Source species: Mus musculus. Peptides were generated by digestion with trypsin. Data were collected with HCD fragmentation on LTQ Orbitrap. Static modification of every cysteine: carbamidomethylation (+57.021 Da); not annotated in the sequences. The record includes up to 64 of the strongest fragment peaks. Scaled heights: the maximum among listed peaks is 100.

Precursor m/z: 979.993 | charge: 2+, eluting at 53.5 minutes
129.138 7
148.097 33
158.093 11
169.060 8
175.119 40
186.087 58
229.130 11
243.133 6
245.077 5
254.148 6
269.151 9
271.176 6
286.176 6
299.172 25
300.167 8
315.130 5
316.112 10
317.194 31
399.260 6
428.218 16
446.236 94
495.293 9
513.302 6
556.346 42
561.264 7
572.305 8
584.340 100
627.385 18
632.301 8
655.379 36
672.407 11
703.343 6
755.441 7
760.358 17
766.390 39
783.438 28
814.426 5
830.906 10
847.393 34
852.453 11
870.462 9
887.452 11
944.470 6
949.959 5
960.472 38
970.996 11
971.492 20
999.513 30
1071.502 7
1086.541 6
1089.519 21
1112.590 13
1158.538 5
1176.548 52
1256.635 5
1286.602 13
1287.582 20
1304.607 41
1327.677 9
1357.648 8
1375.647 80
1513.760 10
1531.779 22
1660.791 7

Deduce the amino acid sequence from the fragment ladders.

Neutral precursor mass: 1957.971 Da, from m/z 979.993 at charge 2+.

y series, read from the C-terminus, beginning at water plus a proton (19.018):
y1 175.119: +156.101 = R
y3 317.194: +142.075 = possibly A + A
y4 446.236: +129.042 = E
y5 561.264: +115.028 = D
y6 632.301: +71.037 = A
y7 703.343: +71.042 = A
y8 760.358: +57.015 = G
y9 847.393: +87.035 = S
y10 960.472: +113.079 = L/I
y11 1089.519: +129.047 = E
y12 1176.548: +87.029 = S
y13 1304.607: +128.059 = Q
y14 1375.647: +71.040 = A
y15 1531.779: +156.132 = K(+28.03)
Delta (MH+ - last y): 427.20 = a stretch that the mass alone does not identify

b series, N-terminal residue first, counted from a proton (1.007):
b2 186.087: +185.080 = a mass that would fit A + N, or G + Q
b3 299.172: +113.085 = L/I
b4 428.218: +129.046 = E
b5 584.340: +156.122 = K(+28.03)
b6 655.379: +71.039 = A
b7 783.438: +128.059 = Q
b8 870.462: +87.024 = S
b9 999.513: +129.051 = E
b10 1112.590: +113.077 = L/I
b12 1256.635: +144.045 = a mass that would fit G + S
b13 1327.677: +71.042 = A
b? 1513.760: +186.083 = a mass that would fit W, or A + D, or E + G, or S + V

That gives (185.080 Da)LEK(me2)AQSELSGAADE(142.075 Da)R; these steps do not settle the rest. I and L are not distinguished.

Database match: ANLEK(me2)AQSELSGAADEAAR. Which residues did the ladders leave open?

185.080 = AN (calculated 185.080)
142.075 = AA (calculated 142.074)
Peptide mass: 1957.970 Da (calculated).

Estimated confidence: fairly high, 90%
Assigned peaks: 175.12 -> y1, 317.19 -> y3, 446.24 -> y4, 561.26 -> y5, 632.30 -> y6, 703.34 -> y7, 760.36 -> y8, 847.39 -> y9, 960.47 -> y10, 1089.52 -> y11, 1176.55 -> y12, 1304.61 -> y13, 1375.65 -> y14, 1531.78 -> y15, 766.39 -> y15++, 830.91 -> y16++, 887.45 -> y17++, 944.47 -> y18++, 186.09 -> b2, 299.17 -> b3, 428.22 -> b4, 584.34 -> b5, 655.38 -> b6, 783.44 -> b7, 870.46 -> b8, 999.51 -> b9, 1112.59 -> b10, 1256.64 -> b12, 1327.68 -> b13, 1513.76 -> b15, 229.13 -> y2-NH3, 300.17 -> y3-NH3, 1071.50 -> y11-H2O, 1158.54 -> y12-H2O, 1286.60 -> y13-H2O, 1287.58 -> y13-NH3, 1357.65 -> y14-H2O, 169.06 -> b2-NH3, 852.45 -> b8-H2O, 158.09 -> a2, 271.18 -> a3, 556.35 -> a5, 627.39 -> a6, 755.44 -> a7, 971.00 -> p-H2O++, 971.49 -> p-NH3++, 243.13 -> internal LE, 245.08 -> internal DE, 286.18 -> internal EK(me2), 315.13 -> internal GAAD, 316.11 -> internal ADE, 399.26 -> internal LEK(me2), 513.30 -> internal NLEK(me2)